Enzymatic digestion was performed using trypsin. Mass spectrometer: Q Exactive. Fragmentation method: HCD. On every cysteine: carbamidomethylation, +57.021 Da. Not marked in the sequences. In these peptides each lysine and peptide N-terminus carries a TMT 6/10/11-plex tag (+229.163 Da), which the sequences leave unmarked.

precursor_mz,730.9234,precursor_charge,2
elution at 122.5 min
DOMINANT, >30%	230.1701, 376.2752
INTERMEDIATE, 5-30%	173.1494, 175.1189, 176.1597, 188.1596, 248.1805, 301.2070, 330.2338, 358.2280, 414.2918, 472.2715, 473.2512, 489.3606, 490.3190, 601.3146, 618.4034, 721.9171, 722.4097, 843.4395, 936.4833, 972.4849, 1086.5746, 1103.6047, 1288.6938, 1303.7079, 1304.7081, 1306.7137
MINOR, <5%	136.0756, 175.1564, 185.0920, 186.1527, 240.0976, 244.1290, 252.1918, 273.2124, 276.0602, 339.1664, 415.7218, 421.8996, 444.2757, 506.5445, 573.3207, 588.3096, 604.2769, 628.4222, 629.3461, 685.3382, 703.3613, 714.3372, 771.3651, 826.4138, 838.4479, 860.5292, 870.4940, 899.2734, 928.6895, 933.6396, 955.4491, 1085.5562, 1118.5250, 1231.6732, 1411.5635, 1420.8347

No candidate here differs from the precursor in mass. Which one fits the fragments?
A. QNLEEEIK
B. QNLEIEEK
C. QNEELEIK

C fits best. Series b and y, matched ions: 9 for A, 5 for B and 11 for C.

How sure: 0.99
Explained peaks: 230.1701 [whole tag] | 330.2338 [a1] | 358.2280 [b1] | 376.2752 [y1] | 444.2757 [a2] | 472.2715 [b2] | 489.3606 [y2] | 573.3207 [a3] | 601.3146 [b3] | 618.4034 [y3] | 721.9171 [precursor-H2O++] | 722.4097 [precursor-NH3++] | 826.4138 [b5-NH3] | 843.4395 [b5] | 860.5292 [y5] | 955.4491 [b6-NH3] | 972.4849 [b6] | 1085.5562 [b7] | 1103.6047 [y7]